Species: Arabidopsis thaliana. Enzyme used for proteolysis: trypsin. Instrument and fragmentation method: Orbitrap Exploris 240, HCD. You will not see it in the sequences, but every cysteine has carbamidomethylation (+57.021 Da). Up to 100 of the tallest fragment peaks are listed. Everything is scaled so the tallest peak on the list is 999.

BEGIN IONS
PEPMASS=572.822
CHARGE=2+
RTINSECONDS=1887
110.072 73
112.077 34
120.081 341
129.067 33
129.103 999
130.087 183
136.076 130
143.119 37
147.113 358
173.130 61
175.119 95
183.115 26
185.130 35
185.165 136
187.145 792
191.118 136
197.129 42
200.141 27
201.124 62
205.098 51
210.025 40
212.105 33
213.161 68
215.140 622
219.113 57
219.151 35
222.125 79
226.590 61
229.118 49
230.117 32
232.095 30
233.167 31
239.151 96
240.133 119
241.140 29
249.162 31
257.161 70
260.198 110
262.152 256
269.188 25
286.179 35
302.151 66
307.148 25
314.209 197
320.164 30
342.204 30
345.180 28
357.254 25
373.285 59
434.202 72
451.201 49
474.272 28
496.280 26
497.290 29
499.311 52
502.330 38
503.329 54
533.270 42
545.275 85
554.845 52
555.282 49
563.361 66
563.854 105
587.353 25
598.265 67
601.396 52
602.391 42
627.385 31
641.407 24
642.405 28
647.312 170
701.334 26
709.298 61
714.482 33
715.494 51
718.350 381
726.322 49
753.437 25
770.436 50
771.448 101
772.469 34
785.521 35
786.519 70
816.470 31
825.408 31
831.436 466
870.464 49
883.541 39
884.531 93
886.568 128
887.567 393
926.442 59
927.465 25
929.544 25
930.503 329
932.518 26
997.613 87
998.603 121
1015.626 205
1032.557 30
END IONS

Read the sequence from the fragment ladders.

The precursor has m/z 572.822 and charge 2+, which gives a neutral mass of 1143.629 Da.

Beginning at water plus a proton (19.018), read the y ions from the C-terminus:
y1 175.119: +156.101 = R
y2 262.152: +87.033 = S
y4 434.202: +172.050 = a gap that could be D + G
y5 533.270: +99.068 = V
y6 647.312: +114.042 = N
y7 718.350: +71.038 = A
y8 831.436: +113.086 = L/I
y9 930.503: +99.067 = V
What remains between the final y ion and the whole peptide (MH+)? 214.13 = a gap that could be L/I + T

b ions read from the N-terminal end; the starting point is a proton (1.007):
b2 215.140: +214.133 = a gap that could be L/I + T
b3 314.209: +99.069 = V

The steps fix [gap 214.133]VLANV[gap 172.050]SR, where a mass stands for residues that they leave open. L is written for L/I.

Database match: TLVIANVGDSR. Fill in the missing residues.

214.133 = TL (calculated 214.132)
172.050 = GD (calculated 172.048)
Total: 1143.625 Da calculated, 1143.629 Da from the precursor.

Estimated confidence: secure
Explained peaks:
175.119 → y(1)
187.145 → a(2)
197.129 → b(2)-H2O
215.140 → b(2)
262.152 → y(2)
314.209 → b(3)
434.202 → y(4)
533.270 → y(5)
647.312 → y(6)
718.350 → y(7)
831.436 → y(8)
930.503 → y(9)